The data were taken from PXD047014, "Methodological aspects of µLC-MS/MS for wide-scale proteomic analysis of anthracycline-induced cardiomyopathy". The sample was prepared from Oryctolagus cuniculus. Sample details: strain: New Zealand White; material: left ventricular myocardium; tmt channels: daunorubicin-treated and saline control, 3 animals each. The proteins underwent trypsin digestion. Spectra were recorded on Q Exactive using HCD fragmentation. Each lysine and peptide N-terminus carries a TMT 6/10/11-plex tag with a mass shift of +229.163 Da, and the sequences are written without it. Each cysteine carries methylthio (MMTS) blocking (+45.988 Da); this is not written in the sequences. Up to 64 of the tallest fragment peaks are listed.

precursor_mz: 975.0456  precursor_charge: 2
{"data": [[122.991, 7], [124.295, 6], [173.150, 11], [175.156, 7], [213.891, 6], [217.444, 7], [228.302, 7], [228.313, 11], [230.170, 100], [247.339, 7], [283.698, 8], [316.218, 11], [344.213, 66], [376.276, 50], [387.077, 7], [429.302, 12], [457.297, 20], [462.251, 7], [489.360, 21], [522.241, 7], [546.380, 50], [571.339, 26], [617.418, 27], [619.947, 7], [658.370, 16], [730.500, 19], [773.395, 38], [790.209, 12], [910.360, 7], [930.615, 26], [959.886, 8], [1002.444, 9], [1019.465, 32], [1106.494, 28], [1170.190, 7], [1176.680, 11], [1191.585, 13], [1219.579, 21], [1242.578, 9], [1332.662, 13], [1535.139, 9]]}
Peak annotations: intact tag (230.170), a1 (316.218), b1 (344.213), y1 (376.276), a2 (429.302), b2 (457.297), y2 (489.360), y3 (546.380), b3 (571.339), y4 (617.418), b4 (658.370), y5 (730.500), b5 (773.395), y7 (930.615), b7-NH3 (1002.444), b7 (1019.465), b8 (1106.494), y9 (1176.680), a9 (1191.585), b9 (1219.579), b10 (1332.662)
Peptide matches:
* NLNSDMDSILAGLK (confidence 0.99)
Modified residues: only the fixed ones; Molecular formula: C78[13C]8H147N19[15N]2O27S; Precursor mass error: +3.1 ppm; Matched intensity: 80%; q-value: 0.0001; From protein: Trifunctional enzyme subunit alpha, mitochondrial (HADHA, G1SXX5); Location: 647-660; Taxon: Oryctolagus cuniculus; Observed mass: 1948.077 Da